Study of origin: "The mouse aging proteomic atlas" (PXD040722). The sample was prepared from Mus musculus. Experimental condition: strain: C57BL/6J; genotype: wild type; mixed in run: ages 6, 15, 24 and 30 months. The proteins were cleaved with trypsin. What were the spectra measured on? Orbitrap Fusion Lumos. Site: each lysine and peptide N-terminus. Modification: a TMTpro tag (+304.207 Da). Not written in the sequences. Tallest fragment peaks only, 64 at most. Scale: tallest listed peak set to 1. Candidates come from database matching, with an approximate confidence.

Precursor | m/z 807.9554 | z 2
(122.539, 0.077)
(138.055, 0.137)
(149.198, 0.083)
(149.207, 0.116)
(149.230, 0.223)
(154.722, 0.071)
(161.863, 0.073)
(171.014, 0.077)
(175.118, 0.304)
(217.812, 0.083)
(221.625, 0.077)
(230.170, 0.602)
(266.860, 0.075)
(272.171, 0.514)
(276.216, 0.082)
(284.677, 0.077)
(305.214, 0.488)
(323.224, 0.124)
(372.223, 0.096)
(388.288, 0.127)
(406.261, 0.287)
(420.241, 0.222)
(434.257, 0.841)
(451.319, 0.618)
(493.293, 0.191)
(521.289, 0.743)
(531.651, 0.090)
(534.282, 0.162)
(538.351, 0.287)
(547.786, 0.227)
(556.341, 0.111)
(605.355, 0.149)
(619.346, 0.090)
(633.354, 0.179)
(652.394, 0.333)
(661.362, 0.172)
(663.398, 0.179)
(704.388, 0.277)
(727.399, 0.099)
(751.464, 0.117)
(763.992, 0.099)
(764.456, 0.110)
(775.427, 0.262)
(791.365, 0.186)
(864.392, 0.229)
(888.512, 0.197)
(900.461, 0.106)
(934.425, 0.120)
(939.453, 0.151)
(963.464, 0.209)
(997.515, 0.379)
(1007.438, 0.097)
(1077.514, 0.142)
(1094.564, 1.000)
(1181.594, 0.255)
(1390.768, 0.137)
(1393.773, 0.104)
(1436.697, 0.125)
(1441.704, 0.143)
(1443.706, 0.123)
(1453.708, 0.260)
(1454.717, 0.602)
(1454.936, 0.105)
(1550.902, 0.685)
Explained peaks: whole tag at 305.214, b1 at 420.241, y1 at 451.319, b2 at 534.282, a3 at 605.355, b3 at 633.354, y3-CH4SO at 663.398, b4 at 704.388, y3 at 727.399, b5 at 775.427, b6 at 888.512
Potential peptides:
  DNVAALM[Oxidation]EK, highly likely
Modified residues: oxidation on M7
Formula: C57[13C]14H121N13[15N]4O22S
Monoisotopic mass: 1613.8944 Da
Matched intensity: 19%
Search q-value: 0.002
Protein: Serine/threonine-protein kinase VRK1 (Vrk1, Q80X41)
Position in protein: 280-288
Order not fixed by the main ion series: M7-E8